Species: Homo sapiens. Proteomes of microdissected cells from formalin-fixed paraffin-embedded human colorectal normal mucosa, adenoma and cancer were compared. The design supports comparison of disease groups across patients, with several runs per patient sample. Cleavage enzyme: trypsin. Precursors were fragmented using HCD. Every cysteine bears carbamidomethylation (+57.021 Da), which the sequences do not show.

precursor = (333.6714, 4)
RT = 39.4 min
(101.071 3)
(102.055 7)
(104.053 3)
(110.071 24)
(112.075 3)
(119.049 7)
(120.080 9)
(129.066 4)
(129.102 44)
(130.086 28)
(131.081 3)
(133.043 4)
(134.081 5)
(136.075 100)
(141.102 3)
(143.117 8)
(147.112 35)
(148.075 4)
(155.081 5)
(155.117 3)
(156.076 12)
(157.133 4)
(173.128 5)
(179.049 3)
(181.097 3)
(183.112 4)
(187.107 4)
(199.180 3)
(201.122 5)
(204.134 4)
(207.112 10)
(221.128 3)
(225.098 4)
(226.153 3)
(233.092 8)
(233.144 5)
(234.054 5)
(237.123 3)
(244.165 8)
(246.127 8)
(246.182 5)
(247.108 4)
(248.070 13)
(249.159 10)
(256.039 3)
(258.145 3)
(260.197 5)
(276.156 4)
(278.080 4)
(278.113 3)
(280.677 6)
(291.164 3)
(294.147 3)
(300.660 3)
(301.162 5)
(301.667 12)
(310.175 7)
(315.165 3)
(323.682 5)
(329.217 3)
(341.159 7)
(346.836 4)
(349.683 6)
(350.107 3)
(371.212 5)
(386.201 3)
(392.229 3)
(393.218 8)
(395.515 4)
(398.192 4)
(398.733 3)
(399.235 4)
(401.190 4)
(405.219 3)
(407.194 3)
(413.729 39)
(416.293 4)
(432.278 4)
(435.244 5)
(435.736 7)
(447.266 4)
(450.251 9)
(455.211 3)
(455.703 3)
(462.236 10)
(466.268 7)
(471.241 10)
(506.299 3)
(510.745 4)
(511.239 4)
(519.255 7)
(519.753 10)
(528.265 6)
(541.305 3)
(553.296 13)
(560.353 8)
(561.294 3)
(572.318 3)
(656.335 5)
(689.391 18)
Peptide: LYNN[+0.9840]HEIRSGK [probable]; or LYN[+0.9840]NHEIRSGK [outside chance]
PTMs: deamidation on N4
Monoisotopic mass: 1330.6630 Da
Share of listed intensity explained: 52%
Backbone bonds with an ion: 9 of 10
From protein: Heterogeneous nuclear ribonucleoprotein Q (SYNCRIP, O60506)
Organism: Homo sapiens
Measured neutral mass: 1330.656 Da
Order not fixed by the main ion series: L1-Y2
Labelled peaks, assuming the first: 102.055 -> immonium E, 110.071 -> immonium H, 129.102 -> y1-H2O+, 130.086 -> y1-NH3+, 136.075 -> immonium Y, 147.112 -> y1+, 187.107 -> y2-NH3+, 204.134 -> y2+, 249.159 -> a2+, 276.156 -> y7+++, 278.113 -> int. YN, 280.677 -> y5++, 291.164 -> y3+, 301.162 -> int. RSG, 399.235 -> int. EIR, 405.219 -> y7-NH3++, 413.729 -> y7++, 447.266 -> y4+, 462.236 -> y8-H2O++, 471.241 -> y8++, 519.255 -> y9-H2O++, 519.753 -> y9-NH3++, 528.265 -> y9++, 560.353 -> y5+, 689.391 -> y6+